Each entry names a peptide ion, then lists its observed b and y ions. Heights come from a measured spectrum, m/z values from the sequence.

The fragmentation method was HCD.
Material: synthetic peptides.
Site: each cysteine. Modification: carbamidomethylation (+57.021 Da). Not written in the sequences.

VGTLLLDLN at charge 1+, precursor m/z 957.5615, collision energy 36
133.061	20	y1
157.097	13	b2
246.145	18	y2
258.145	100	b3
361.172	3	y3
371.229	44	b4
484.313	21	b5
597.397	2	b6
712.424	4	b7

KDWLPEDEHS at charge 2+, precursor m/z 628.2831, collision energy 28
243.109	15	y2
244.129	20	b2
357.140	1	y6(2+)
372.151	13	y3
413.682	1	y7(2+)
430.208	8	b3
487.178	6	y4
543.293	32	b4
575.762	19	b9(2+)
616.221	3	y5
640.345	1	b5
713.274	100	y6
769.388	2	b6
826.358	13	y7
884.415	11	b7
1012.437	12	y8
1013.457	16	b8
1127.464	12	y9

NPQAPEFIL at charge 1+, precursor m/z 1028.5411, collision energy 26
212.103	3	b2
340.162	23	b3
392.254	3	y3
411.199	67	b4
508.251	2	b5
618.350	100	y5
637.294	9	b6
689.387	28	y6
784.362	27	b7
817.445	6	y7
897.446	50	b8
914.498	25	y8

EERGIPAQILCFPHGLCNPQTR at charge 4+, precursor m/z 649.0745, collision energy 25
175.119	2	y1
251.143	2	y4(2+)
276.167	2	y2
341.680	22	b6(2+)
377.198	15	b7(2+)
415.194	2	b3
441.227	58	b8(2+)
496.227	3	y12(3+)
497.769	36	b9(2+)
501.278	5	y4
533.922	18	y13(3+)
541.762	8	y9(2+)
554.311	6	b10(2+)
569.287	4	b15(3+)
571.617	6	y14(3+)
585.299	45	b5
590.288	23	y10(2+)
614.303	8	y15(3+)
615.321	4	y5
634.327	2	b11(2+)
663.822	17	y11(2+)
670.333	14	y17(3+)
743.838	88	y12(2+)
753.389	32	b7
775.352	3	y6
800.380	100	y13(2+)
856.922	73	y14(2+)
881.448	44	b8
920.951	15	y15(2+)
945.457	4	y8
956.469	4	y16(2+)
994.532	12	b9
1179.569	4	y10

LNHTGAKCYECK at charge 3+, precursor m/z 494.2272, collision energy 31
147.113	36	y1
228.134	24	b2
307.143	80	y2
365.193	33	b3
380.144	43	y5(2+)
436.186	20	y3
441.716	14	b8(2+)
466.241	16	b4
508.220	24	y8(2+)
558.744	43	y9(2+)
594.299	30	b6
599.249	59	y4
627.274	100	y10(2+)
667.784	18	b11(2+)
684.295	74	y11(2+)
759.280	77	y5